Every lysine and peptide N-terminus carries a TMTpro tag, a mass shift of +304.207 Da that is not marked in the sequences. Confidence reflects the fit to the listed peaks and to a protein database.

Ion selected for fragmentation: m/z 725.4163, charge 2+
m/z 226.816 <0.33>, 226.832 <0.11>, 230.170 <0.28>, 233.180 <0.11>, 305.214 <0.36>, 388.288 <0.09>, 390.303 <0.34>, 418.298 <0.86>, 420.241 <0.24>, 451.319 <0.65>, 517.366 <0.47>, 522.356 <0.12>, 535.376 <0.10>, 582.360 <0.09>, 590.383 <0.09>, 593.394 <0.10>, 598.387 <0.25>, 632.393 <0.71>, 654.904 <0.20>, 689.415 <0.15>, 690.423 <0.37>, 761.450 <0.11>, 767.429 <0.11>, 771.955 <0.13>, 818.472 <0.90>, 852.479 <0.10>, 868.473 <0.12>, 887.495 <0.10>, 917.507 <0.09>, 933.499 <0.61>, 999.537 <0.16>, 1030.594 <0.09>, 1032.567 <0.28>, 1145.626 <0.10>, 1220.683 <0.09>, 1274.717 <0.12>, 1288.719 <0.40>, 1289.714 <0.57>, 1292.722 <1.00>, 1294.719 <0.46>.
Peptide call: DLSFTMK - 90%
Chemical formula: C53[13C]14H110N10[15N]4O18S
Theoretical neutral mass: 1448.8194 Da
Precursor error: -1.0 ppm
Measured neutral mass: 1448.818 Da
Residues whose order the peaks leave open: S3-F4
Ion assignments:
m/z 226.816 <0.33> unassigned, 226.832 <0.11> unassigned, 230.170 <0.28> unassigned, 233.180 <0.11> unassigned, 305.214 <0.36> cleaved tag, 388.288 <0.09> unassigned, 390.303 <0.34> unassigned, 418.298 <0.86> unassigned, 420.241 <0.24> b1, 451.319 <0.65> y1, 517.366 <0.47> unassigned, 522.356 <0.12> unassigned, 535.376 <0.10> unassigned, 582.360 <0.09> y2, 590.383 <0.09> unassigned, 593.394 <0.10> unassigned, 598.387 <0.25> unassigned, 632.393 <0.71> unassigned, 654.904 <0.20> unassigned, 689.415 <0.15> unassigned, 690.423 <0.37> unassigned, 761.450 <0.11> unassigned, 767.429 <0.11> b4, 771.955 <0.13> unassigned, 818.472 <0.90> unassigned, 852.479 <0.10> unassigned, 868.473 <0.12> b5, 887.495 <0.10> unassigned, 917.507 <0.09> y5, 933.499 <0.61> unassigned, 999.537 <0.16> unassigned, 1030.594 <0.09> y6, 1032.567 <0.28> unassigned, 1145.626 <0.10> unassigned, 1220.683 <0.09> unassigned, 1274.717 <0.12> unassigned, 1288.719 <0.40> unassigned, 1289.714 <0.57> unassigned, 1292.722 <1.00> unassigned, 1294.719 <0.46> unassigned.

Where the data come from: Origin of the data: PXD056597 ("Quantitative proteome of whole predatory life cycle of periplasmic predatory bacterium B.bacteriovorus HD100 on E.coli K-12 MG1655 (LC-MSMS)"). The specimen is from Bdellovibrio bacteriovorus HD100. The peptides come from proteins digested with trypsin. The data come from Orbitrap Fusion Lumos.